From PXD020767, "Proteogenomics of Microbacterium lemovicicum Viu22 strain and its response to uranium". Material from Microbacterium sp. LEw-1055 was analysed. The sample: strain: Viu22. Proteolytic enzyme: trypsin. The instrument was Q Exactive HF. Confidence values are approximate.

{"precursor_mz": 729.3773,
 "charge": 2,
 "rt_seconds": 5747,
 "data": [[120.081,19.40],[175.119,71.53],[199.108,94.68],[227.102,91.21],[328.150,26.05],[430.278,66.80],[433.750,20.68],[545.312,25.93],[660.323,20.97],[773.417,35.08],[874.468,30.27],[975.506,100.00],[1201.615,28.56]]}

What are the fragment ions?
175.119 is y1 +R; 430.278 is y4 +AAL; 545.312 is y5 +D; 660.323 is y6 +D; 773.417 is y7 +L; 874.468 is y8 +T; 975.506 is y9 +T; 1201.615 is y11 +PE; 199.108 is internal PE-CO; 227.102 is internal PE; 328.150 is internal PET

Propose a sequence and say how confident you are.
* (ac)-TLPETTLDDAALR	99%

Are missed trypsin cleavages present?
The peptide contains none.

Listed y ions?
y1, y4, y5, y6, y7, y8, y9 and y11.